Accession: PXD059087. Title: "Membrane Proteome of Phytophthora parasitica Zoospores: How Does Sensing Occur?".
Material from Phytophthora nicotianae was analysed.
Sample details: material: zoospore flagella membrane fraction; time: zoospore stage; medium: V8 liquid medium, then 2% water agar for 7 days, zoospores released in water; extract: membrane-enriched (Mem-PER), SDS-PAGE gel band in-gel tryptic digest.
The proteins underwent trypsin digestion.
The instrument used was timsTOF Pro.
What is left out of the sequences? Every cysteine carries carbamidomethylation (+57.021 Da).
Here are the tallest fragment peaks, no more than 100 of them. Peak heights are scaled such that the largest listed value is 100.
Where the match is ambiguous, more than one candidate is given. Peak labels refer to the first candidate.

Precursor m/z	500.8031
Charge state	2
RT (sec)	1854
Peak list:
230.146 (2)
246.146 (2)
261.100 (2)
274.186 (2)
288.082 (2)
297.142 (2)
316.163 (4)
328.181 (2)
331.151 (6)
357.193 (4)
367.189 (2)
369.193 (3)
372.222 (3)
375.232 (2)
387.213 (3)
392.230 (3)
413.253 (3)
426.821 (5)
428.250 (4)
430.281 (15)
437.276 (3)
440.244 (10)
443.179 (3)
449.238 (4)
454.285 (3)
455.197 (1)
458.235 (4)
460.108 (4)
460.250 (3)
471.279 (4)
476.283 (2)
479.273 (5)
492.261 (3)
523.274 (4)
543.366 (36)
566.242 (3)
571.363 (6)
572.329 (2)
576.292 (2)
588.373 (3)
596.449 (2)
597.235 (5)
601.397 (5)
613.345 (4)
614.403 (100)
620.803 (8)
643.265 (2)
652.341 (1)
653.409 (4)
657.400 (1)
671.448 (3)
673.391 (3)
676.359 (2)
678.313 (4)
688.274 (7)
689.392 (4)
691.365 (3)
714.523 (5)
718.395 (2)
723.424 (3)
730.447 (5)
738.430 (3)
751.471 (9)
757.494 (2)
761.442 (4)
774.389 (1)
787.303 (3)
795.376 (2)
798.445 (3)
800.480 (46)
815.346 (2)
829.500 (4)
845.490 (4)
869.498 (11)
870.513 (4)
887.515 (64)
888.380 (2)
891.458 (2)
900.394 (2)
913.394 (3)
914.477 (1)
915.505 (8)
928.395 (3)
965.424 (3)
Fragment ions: 614.403 is y6, 887.515 is y8, 800.480 is y7, 543.366 is y5, 430.281 is y4, 869.498 is y8-18, 458.235 is b4, 413.253 is y4-17, 369.193 is b3-18, 392.230 is y7-17^2, 274.186 is y2
Rank 1: ISWAIGVVR [0.99]
Molecular formula: C47H77N13O11; Mass error: +5.1 ppm; Share of listed intensity explained: 54%; Bond coverage: 6 of 8; Residues the ladder does not order: G6-V7, V8-R9